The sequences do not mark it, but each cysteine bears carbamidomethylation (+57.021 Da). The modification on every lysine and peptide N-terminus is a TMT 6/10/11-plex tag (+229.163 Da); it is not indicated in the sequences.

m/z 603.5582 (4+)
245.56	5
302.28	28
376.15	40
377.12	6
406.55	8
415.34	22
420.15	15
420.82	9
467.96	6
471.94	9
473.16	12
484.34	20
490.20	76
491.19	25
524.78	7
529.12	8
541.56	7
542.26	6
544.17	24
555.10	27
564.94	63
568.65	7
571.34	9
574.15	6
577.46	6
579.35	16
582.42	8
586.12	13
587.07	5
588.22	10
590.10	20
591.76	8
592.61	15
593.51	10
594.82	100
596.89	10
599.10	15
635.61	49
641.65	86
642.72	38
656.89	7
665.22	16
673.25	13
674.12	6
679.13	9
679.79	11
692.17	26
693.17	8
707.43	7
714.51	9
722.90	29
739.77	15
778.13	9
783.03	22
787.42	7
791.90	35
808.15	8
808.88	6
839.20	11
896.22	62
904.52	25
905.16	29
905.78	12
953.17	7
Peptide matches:
1. AVEYFQDNSPDSPELNK (confidence 99%)
Mods: only the fixed ones
Chemical formula: C101[13C]8H165N23[15N]2O36
Calculated monoisotopic mass: 2410.2058 Da
Error: -0.9 ppm
Share of listed intensity explained: 35%
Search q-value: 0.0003
Observed mass: 2410.204 Da
Ion assignments: y1 = 376.15, y2 = 490.20, y2^2 = 245.56, y3^2 = 302.28, y5^2 = 415.34, y8^2 = 564.94, y10^2 = 665.22, y11^2 = 722.90, b3 = 529.12, b4 = 692.17, b5 = 839.20, b12^2 = 791.90, b14^2 = 905.16, y2-17 = 473.16, y1 M+1 = 377.12, y2 M+1 = 491.19, b4 M+1 = 693.17

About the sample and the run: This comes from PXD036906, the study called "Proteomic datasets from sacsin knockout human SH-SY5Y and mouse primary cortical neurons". Sample organism: Mus musculus. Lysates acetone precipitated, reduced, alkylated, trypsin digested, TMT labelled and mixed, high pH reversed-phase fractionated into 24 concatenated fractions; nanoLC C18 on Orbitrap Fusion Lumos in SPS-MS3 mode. Enzymatic digestion was performed using trypsin. The experiment used CID for fragmentation. Fragment tolerance: 0.5 m/z.